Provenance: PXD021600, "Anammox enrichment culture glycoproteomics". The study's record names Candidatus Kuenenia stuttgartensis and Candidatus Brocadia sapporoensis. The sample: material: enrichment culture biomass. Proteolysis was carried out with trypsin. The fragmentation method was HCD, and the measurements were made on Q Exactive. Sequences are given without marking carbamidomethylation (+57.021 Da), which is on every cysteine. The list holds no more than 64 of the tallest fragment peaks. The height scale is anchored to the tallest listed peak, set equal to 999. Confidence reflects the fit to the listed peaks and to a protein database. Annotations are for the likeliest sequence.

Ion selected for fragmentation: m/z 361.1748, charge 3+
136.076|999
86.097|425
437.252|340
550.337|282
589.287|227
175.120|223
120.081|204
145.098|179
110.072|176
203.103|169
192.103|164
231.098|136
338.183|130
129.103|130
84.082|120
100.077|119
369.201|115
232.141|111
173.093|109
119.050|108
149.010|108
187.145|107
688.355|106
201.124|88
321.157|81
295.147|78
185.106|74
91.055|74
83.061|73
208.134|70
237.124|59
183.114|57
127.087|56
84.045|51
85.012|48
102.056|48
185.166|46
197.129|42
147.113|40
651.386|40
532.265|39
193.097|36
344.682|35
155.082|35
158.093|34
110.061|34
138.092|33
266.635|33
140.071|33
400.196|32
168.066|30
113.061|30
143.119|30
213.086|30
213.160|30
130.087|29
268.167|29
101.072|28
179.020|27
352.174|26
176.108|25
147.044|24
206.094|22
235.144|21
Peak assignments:
175.120	y1 +R
232.141	y2 +G
369.201	y3 +H
185.106	y3++
532.265	y4 +Y
266.635	y4++
589.287	y5 +G
295.147	y5++
688.355	y6 +V
344.682	y6++
158.093	y1-NH3
352.174	y3-NH3
400.196	y7-H2O++
237.124	a2
84.045	E-H2O immonium
102.056	E immonium
110.072	H immonium
136.076	Y immonium
Leading candidate: YTEVGYHGR
Conf.: confident, 99%
Mods: none | Monoisotopic mass: 1080.4989 Da | Explained intensity: 38% | Bonds covered: 6 of 8 | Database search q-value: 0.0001 | Species: Kuenenia stuttgartiensis | Measured neutral mass: 1080.503 Da | Residues whose order the peaks leave open: Y1-E3